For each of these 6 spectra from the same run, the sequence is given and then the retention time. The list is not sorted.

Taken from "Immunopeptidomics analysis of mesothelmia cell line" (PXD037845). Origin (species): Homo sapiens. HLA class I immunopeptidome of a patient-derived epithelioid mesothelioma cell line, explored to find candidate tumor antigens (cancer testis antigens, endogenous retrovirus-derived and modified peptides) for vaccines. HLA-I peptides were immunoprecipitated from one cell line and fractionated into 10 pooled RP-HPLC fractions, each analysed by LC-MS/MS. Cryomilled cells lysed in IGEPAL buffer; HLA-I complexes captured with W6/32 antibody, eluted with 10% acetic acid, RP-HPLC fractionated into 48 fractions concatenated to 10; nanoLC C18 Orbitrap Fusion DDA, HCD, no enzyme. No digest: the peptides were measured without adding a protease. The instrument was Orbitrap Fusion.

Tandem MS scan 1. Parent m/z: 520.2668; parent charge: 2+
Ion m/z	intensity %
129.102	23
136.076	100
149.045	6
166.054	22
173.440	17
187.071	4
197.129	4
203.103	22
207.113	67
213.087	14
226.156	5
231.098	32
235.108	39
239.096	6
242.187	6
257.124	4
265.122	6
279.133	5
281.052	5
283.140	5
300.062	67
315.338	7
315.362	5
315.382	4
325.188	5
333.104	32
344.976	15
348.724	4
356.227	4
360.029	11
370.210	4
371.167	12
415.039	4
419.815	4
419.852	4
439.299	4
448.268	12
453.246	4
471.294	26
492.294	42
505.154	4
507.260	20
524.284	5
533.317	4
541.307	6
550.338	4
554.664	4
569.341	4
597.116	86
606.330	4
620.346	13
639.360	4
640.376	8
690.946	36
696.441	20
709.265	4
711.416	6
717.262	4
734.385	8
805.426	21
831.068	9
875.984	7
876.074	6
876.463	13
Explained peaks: 166.054 y1 +M[Oxidation] | 265.122 y2 +V | 507.260 y4 +KN | 620.346 y5 +L | 734.385 y6 +N | 805.426 y7 +A | 876.463 y8 +A | 235.108 b2 +YA | 207.113 a2 | 257.124 int. AAN | 356.227 int. NLK | 370.210 int. AANL | 136.076 immonium Y
Likeliest peptide: YAANLKNVM[Oxidation]
Confidence in the match: 99%
RT: 30.1 min

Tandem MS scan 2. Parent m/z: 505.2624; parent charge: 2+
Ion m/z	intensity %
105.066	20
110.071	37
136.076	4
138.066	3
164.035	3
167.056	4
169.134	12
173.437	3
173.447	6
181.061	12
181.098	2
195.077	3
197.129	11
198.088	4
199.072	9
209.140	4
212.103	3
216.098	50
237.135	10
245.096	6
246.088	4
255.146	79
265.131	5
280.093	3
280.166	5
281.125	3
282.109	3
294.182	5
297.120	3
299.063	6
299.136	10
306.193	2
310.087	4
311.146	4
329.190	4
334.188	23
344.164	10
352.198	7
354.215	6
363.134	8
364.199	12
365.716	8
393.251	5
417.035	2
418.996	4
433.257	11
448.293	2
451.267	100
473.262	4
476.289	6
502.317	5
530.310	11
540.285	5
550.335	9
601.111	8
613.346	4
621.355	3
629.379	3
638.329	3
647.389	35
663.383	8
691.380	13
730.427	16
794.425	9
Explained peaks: 255.146 y2 +HV | 354.215 y3 +V | 451.267 y4 +P | 550.335 y5 +V | 647.389 y6 +P | 794.425 y7 +M[Oxidation] | 216.098 b2 +SQ | 363.134 b3 +M[Oxidation] | 237.135 y2-H2O | 433.257 y4-H2O | 730.427 y7-CH4SO | 198.088 b2-H2O | 199.072 b2-NH3 | 299.136 b3-CH4SO | 691.380 b7-CH4SO | 473.262 precursor-CH4SO^2+ | 169.134 int. PV-CO | 197.129 int. PV | 245.096 int. M[Oxidation]P | 294.182 int. PVP | 334.188 int. PVH | 344.164 int. M[Oxidation]PV | 393.251 int. PVPV | 530.310 int. PVPVH | 110.071 immonium H
Likeliest peptide: SQM[Oxidation]PVPVHV
Confidence in the match: 99%
RT: 35.5 min

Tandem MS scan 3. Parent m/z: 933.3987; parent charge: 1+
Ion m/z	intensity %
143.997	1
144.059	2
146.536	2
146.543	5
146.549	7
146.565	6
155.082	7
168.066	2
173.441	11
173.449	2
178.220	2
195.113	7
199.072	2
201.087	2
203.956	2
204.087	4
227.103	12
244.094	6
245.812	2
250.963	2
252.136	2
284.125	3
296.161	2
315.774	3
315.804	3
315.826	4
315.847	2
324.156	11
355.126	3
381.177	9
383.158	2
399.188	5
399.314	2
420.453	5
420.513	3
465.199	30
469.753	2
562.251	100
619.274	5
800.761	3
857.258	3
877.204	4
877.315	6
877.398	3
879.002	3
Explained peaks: 465.199 y4 | 562.251 y5 +P | 619.274 y6 +G | 244.094 b2 +NE | 355.126 b4-NH3 | 155.082 int. GP | 195.113 int. PP | 201.087 int. EA | 227.103 int. PE | 252.136 int. GPP | 284.125 int. PEG | 324.156 int. PPE | 381.177 int. GPPE
Likeliest peptide: NEAGPPEGY
Confidence in the match: 95%
RT: 36.5 min

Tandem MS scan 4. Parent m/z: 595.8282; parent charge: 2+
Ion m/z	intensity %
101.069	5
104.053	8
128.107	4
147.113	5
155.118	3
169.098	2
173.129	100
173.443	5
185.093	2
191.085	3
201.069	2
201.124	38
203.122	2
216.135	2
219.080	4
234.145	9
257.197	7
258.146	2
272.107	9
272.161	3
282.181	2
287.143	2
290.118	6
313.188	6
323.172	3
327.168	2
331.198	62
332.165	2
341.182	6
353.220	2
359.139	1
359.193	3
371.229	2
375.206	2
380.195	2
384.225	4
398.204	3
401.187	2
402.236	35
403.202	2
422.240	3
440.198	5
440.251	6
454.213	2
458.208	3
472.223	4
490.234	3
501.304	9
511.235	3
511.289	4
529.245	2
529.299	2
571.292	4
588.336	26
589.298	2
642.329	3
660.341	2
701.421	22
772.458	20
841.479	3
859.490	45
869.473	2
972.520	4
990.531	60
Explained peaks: 147.113 y1 +K | 234.145 y2 +S | 331.198 y3 +P | 402.236 y4 +A | 501.304 y5 +V | 588.336 y6 +S | 701.421 y7 +L | 772.458 y8 +A | 859.490 y9 +S | 990.531 y10 +M | 201.124 b2 +TV | 332.165 b3 +M | 490.234 b5 +SA | 216.135 y2-H2O | 313.188 y3-H2O | 384.225 y4-H2O | 841.479 y9-H2O | 972.520 y10-H2O | 401.187 b4-H2O | 472.223 b5-H2O | 173.129 a2 | 169.098 int. AP | 185.093 int. PS | 191.085 int. MS-CO | 201.069 int. MS-H2O | 219.080 int. MS | 258.146 int. SVA | 272.107 int. MSA-H2O | 272.161 int. SAL | 290.118 int. MSA | 359.193 int. SALS | 371.229 int. ALSV | 403.202 int. MSAL | 104.053 immonium M
Likeliest peptide: TVMSALSVAPSK
Confidence in the match: 99%
RT: 47.8 min

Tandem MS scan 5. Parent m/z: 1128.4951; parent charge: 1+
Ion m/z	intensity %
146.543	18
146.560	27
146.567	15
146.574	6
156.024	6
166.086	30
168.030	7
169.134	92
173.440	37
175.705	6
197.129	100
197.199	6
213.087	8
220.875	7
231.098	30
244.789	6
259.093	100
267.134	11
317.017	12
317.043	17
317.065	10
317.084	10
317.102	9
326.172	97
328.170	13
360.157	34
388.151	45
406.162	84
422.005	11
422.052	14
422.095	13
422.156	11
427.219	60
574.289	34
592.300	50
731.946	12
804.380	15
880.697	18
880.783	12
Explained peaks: 166.086 y1 +F | 267.134 y2 +T | 592.300 y5 +PVE | 259.093 b2 +EE | 406.162 b3 +F | 574.289 y5-H2O | 231.098 a2 | 326.172 int. PVE | 328.170 int. MPV | 427.219 int. PVET
Likeliest peptide: EEFMPVETF
Confidence in the match: 98%
RT: 89.0 min

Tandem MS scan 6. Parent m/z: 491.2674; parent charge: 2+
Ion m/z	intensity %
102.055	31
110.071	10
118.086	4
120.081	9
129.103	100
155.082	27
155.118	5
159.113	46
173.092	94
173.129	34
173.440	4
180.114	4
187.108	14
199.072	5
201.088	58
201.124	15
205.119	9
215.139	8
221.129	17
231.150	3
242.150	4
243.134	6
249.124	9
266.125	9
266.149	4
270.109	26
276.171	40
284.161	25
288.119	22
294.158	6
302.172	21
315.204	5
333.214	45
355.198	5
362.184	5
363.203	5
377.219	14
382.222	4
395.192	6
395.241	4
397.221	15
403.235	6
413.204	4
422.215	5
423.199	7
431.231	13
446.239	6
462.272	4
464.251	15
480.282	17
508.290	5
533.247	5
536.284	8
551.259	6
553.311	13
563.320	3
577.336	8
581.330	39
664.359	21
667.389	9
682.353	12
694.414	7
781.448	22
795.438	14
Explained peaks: 118.086 y1 +V | 205.119 y2 +S | 333.214 y3 +K | 480.282 y4 +F | 581.330 y5 +T | 694.414 y6 +I | 781.448 y7 +S | 201.088 b2 +AE | 288.119 b3 +S | 187.108 y2-H2O | 315.204 y3-H2O | 462.272 y4-H2O | 563.320 y5-H2O | 382.222 y7-H2O^2+ | 270.109 b3-H2O | 173.092 a2 | 284.161 int. SIT-H2O | 302.172 int. SIT | 363.203 int. FKS | 377.219 int. TFK | 464.251 int. TFKS | 102.055 immonium E | 120.081 immonium F
Likeliest peptide: AESITFKSV
Confidence in the match: 99%
RT: 43.5 min